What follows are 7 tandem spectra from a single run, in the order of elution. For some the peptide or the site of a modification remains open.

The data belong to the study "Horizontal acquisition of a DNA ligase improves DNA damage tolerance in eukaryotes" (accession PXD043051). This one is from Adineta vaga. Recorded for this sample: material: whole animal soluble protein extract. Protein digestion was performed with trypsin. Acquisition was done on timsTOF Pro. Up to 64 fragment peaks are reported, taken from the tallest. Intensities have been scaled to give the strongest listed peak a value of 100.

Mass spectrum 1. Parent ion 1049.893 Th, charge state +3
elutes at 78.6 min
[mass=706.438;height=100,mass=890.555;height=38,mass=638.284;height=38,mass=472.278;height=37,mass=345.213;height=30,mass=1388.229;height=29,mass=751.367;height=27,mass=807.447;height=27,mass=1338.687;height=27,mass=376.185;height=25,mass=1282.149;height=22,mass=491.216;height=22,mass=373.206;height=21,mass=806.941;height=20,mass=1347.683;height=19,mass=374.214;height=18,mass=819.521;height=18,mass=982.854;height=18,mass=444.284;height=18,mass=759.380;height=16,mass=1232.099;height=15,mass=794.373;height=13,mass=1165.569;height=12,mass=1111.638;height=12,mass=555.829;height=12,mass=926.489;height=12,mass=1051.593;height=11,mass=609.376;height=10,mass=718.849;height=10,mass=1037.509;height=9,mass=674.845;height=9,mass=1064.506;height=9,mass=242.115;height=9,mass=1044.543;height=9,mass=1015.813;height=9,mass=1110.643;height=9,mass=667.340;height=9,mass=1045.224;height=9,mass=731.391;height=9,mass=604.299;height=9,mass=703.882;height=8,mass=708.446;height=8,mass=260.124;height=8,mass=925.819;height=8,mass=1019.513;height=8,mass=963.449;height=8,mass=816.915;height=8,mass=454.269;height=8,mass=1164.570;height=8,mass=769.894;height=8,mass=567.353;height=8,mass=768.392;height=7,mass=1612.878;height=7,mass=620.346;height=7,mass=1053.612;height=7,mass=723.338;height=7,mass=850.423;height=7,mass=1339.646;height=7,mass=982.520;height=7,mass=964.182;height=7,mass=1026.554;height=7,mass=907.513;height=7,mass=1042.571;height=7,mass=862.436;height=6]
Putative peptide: TTGIVLDSGDGVT(-18.01)HTVPIYEGYALPHAILR
Certainty: very low
Could also be: TTGIVLDSGDGVTHT(-18.01)VPIYEGYALPHAILR (very low); TTGIVLDS(-18.01)GDGVTHTVPIYEGYALPHAILR (very low); TTGIVLD(-18.01)SGDGVTHTVPIYEGYALPHAILR (very low)
Peak assignments for the first candidate:
242.115	b3-H2O
260.124	b3
345.213	y6-NH3²⁺
373.206	b4
444.284	a5
454.269	b5-H2O
472.278	b5
555.829	y10²⁺
567.353	b6-H2O
609.376	y5
620.346	y11²⁺
706.438	y6
718.849	b15²⁺
723.338	PIYEGY internal
759.380	b16-H2O²⁺
768.392	b16²⁺
806.941	y14²⁺
807.447	y14²⁺ iso1
816.915	b17²⁺
819.521	y7
890.555	y8
982.520	y28³⁺
982.854	y28³⁺ iso1
1019.513	b20²⁺
1053.612	y9
1110.643	y10
1111.638	y10 iso1
1282.149	y24²⁺
1338.687	b26²⁺
1388.229	y26²⁺
1612.878	y14

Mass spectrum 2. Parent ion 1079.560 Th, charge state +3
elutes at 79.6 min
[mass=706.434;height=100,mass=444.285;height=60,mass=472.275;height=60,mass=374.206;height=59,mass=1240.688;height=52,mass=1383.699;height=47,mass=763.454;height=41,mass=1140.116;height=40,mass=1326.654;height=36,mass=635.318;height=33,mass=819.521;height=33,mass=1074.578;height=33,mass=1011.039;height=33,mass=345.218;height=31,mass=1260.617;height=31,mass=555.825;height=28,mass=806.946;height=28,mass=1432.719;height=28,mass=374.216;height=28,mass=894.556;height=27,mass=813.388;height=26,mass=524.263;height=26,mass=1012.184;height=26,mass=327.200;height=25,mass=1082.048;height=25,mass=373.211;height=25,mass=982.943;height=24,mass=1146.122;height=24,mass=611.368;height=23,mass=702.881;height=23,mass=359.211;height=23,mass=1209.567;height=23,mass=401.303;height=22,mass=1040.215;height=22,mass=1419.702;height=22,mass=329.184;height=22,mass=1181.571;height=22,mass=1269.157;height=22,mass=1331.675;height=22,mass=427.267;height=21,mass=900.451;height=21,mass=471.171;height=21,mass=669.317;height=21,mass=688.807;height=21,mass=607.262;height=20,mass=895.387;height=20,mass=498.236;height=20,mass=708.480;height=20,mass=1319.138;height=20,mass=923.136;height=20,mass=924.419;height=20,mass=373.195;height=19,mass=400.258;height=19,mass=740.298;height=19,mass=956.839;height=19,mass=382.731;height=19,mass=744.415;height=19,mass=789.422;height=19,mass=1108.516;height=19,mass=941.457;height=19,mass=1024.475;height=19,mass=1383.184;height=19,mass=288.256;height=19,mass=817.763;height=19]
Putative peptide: TTGIVLDSGDGVTH(+57.02)DVPIYEGYALPHAILR
Certainty: very low
Could also be: TTGIVLDSGDGVTHD(+57.02)VPIYEGYALPHAILR (very low)
Peak assignments for the first candidate:
373.211	b4
374.206	PIY internal
444.285	a5
472.275	b5
555.825	y10²⁺
706.434	y6
806.946	y14²⁺
819.521	y7
941.457	b10-H2O
1011.039	y17²⁺
1209.567	b23²⁺
1260.617	y23-NH3²⁺
1269.157	y23²⁺
1326.654	y24²⁺
1383.184	b26²⁺
1432.719	y26²⁺

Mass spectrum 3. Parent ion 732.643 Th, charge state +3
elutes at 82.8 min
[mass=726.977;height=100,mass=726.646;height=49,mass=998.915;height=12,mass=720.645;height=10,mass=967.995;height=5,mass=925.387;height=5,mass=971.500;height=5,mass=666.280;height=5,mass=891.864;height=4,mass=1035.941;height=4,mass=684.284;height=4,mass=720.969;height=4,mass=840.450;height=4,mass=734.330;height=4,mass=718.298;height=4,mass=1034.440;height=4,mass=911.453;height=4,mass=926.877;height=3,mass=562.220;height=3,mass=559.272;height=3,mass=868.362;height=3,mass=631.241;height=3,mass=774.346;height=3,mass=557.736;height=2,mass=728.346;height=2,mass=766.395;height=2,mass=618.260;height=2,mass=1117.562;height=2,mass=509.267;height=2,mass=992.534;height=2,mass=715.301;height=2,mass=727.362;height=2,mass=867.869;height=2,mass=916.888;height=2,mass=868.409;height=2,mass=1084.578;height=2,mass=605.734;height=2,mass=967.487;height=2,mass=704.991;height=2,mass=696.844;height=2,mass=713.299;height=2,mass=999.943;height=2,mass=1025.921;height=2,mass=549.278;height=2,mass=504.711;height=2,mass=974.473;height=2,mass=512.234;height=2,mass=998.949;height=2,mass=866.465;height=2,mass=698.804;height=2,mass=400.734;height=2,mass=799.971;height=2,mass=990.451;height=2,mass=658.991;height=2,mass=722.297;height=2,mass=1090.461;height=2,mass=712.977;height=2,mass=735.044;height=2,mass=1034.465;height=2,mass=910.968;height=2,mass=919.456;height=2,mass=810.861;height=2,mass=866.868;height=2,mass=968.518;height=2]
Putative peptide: QAFDDAIAELDTLNEDSYK with a calcium ion in place of two protons (+37.947 Da); the site is not settled
Certainty: very low
Peak assignments:
512.234	y4
618.260	y10²⁺
631.241	b6-NH3
666.280	y17³⁺
718.298	y12²⁺
726.646	precursor-H2O³⁺
726.977	precursor-NH3³⁺
867.869	y15²⁺
868.409	y7
925.387	y16²⁺
998.915	y17²⁺
1025.921	y18-NH3²⁺
1034.440	y18²⁺

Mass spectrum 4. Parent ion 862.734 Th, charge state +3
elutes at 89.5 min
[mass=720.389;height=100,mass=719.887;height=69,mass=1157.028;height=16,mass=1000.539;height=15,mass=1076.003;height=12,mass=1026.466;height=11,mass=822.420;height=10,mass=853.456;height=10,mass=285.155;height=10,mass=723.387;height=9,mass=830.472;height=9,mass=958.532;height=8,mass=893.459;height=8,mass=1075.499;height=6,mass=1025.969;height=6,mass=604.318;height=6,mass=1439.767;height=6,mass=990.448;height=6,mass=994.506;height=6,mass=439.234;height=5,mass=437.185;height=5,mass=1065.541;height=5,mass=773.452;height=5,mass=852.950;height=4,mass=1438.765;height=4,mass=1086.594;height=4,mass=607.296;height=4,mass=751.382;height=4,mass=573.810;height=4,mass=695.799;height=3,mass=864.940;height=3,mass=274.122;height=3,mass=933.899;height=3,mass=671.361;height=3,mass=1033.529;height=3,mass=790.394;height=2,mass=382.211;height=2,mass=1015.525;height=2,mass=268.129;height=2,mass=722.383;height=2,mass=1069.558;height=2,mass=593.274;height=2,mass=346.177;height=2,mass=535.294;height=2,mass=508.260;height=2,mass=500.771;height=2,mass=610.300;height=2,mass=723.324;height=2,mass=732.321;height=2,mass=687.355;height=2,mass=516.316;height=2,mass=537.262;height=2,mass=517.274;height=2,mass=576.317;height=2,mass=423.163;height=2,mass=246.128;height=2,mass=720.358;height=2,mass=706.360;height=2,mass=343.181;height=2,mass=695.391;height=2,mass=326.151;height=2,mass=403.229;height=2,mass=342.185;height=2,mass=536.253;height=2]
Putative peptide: LC(+57.02)YVALDFEQEMATAASTSSLEK + a sodium ion in place of a proton (+21.982 Da) (site open)
Certainty: low
Peak assignments:
246.128	a2
274.122	b2
437.185	b3
508.260	a4
536.253	b4
607.296	b5
751.382	y7
822.420	y8
893.459	y9
933.899	y17²⁺
990.448	y18²⁺
994.506	y10
1025.969	y19²⁺
1026.466	y19²⁺ iso1
1065.541	y11
1075.499	y20²⁺
1076.003	y20²⁺ iso1
1157.028	y21²⁺

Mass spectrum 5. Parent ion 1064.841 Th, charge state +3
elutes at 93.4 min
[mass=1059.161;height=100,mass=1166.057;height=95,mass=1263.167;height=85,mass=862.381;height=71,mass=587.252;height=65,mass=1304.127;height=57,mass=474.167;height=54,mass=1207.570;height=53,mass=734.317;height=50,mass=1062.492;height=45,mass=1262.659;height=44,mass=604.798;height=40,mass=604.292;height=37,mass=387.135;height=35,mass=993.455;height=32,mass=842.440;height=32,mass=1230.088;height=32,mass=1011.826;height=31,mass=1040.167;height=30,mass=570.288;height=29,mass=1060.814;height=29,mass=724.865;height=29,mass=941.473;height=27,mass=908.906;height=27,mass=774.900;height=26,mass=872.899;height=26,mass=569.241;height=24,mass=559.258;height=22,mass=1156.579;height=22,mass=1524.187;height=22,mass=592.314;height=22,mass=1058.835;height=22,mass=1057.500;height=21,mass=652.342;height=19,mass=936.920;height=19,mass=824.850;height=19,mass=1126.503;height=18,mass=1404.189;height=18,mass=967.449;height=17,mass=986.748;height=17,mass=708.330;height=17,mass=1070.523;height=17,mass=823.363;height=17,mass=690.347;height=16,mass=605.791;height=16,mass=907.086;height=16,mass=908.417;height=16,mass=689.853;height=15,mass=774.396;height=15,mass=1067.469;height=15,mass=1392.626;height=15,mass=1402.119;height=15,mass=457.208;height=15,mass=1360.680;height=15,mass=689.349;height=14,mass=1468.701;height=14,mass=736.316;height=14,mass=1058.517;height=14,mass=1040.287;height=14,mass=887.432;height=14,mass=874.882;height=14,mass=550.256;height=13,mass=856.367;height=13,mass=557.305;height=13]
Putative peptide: C(+57.02)PESLFQPSFLGMEVAGIHETTFNSIMK plus a sodium ion in place of a proton (+21.982 Da), site not determined
Certainty: low
Peak assignments:
387.135	b3
474.167	b4
559.258	a5
569.241	b5-H2O
587.252	b5
592.314	y5
604.292	y10²⁺
604.798	y10²⁺ iso1
689.349	y12²⁺
689.853	y12²⁺ iso1
724.865	y13²⁺
734.317	b6
774.396	y14²⁺
774.900	y14²⁺ iso1
862.381	b7
941.473	y8
1058.835	precursor-H2O³⁺
1059.161	precursor-NH3³⁺
1070.523	y9
1126.503	b20²⁺
1166.057	y21²⁺
1207.570	y10
1230.088	y22²⁺
1360.680	y12-NH3
1392.626	b25-H2O²⁺

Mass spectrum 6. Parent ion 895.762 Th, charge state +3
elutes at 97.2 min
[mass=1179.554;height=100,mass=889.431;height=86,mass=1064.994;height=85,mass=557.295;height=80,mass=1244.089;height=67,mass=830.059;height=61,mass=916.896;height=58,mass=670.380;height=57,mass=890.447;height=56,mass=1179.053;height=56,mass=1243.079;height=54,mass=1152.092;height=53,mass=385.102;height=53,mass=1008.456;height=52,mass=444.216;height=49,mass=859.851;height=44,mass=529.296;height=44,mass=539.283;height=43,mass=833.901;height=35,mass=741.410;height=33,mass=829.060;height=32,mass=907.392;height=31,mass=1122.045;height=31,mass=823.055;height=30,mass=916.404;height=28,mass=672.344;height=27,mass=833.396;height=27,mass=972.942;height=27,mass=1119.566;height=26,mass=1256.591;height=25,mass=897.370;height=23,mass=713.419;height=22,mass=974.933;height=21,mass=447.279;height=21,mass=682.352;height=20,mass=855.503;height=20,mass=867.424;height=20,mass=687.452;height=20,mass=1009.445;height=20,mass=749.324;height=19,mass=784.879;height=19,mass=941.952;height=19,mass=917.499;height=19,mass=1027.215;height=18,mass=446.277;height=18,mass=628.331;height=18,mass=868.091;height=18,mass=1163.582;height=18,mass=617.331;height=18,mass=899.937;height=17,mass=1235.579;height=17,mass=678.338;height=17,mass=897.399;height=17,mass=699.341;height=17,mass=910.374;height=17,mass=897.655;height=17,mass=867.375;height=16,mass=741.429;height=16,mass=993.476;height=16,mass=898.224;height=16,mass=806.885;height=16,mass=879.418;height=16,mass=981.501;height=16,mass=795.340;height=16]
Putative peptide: SLQDIIAILGM(+15.99)DELSDDDKLTVAR with a calcium ion in place of two protons (+37.947 Da) (unlocalised)
Certainty: high
Peak assignments:
444.216	b4
446.277	y4
529.296	a5
539.283	b5-H2O
557.295	b5
670.380	b6
672.344	y12-H2O²⁺
687.452	y6
713.419	a7
741.410	b7
749.324	y13-NH3²⁺
829.060	y22³⁺
859.851	y15²⁺
907.392	y16-H2O²⁺
916.404	y16²⁺
917.499	y8
972.942	y17²⁺
1008.456	y18²⁺
1064.994	y19²⁺
1119.566	y10
1179.053	y21²⁺
1179.554	y21²⁺ iso1
1243.079	y22²⁺

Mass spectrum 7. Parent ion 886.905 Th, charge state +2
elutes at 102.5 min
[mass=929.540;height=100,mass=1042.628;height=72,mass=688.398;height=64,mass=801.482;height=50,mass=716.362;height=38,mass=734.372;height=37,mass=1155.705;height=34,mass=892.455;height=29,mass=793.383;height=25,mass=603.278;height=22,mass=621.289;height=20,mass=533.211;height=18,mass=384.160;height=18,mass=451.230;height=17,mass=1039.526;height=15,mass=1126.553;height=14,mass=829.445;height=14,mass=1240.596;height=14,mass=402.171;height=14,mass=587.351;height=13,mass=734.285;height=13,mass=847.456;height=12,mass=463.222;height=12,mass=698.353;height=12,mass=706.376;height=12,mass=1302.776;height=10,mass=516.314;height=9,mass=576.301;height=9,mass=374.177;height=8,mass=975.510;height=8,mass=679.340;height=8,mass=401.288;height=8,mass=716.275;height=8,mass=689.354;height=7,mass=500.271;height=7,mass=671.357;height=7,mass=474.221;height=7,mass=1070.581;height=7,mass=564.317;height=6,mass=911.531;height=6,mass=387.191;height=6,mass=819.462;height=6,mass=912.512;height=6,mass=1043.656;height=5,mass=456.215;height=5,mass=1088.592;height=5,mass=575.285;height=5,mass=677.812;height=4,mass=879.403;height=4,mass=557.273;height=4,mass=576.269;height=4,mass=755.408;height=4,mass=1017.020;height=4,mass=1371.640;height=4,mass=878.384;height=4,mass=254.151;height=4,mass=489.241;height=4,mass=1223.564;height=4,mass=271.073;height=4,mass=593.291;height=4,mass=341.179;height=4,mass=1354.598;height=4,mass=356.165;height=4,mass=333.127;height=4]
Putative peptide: no peptide assigned